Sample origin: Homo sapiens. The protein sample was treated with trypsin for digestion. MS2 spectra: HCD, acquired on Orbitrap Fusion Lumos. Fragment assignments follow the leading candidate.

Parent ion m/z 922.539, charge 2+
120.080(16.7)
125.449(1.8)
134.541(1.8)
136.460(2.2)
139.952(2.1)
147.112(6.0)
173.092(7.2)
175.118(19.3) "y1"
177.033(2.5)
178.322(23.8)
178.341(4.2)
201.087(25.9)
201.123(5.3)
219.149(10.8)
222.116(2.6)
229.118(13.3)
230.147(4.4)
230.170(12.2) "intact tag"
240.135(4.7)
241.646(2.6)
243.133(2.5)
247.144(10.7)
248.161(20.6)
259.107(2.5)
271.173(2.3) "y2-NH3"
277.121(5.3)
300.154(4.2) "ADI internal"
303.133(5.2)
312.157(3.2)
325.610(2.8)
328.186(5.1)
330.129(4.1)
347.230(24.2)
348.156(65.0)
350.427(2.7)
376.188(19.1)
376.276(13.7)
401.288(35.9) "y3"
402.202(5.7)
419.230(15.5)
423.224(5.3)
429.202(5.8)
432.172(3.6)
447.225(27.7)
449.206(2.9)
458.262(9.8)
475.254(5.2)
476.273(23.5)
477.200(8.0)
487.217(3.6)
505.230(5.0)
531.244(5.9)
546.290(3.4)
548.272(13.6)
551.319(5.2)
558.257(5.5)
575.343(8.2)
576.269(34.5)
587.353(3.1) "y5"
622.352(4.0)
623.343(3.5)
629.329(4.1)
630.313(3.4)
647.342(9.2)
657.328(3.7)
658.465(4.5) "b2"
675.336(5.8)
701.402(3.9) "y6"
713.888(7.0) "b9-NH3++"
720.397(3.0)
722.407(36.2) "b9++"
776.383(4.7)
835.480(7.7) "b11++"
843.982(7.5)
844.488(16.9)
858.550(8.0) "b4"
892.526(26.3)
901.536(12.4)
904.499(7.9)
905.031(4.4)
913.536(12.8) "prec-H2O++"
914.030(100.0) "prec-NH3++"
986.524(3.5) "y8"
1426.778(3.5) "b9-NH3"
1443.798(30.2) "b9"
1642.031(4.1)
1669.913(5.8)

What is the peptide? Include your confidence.
[TMT6plex]-AK[TMT6plex]AERENADIIR (confidence 98%)